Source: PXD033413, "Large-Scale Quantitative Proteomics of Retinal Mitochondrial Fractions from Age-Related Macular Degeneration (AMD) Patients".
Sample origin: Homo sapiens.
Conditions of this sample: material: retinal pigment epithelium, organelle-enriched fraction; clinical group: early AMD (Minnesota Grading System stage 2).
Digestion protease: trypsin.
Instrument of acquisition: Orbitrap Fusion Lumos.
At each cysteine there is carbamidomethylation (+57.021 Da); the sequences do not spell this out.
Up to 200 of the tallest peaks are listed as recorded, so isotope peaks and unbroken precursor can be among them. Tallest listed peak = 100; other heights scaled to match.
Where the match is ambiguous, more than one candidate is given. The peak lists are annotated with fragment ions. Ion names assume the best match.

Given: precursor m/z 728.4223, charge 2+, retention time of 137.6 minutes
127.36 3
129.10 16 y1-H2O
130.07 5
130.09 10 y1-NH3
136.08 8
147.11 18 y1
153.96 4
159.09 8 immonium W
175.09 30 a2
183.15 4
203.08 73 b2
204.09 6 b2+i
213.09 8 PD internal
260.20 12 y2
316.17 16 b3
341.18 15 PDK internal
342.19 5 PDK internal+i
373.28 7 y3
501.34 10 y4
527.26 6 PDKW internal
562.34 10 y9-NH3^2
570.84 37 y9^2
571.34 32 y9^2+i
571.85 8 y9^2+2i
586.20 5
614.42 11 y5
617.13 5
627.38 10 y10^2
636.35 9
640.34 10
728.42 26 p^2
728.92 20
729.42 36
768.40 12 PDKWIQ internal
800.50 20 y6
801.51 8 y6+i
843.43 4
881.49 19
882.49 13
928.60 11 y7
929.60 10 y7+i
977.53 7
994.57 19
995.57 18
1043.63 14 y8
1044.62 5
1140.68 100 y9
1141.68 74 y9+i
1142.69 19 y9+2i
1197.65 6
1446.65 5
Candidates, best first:
* MAIPDKWIQLLK [confident, 99%]
Modified residues: none
Monoisotopic mass: 1454.8319 Da
Cleavages seen: 10 of 11
Protein's organism: Homo sapiens
Observed mass: 1454.830 Da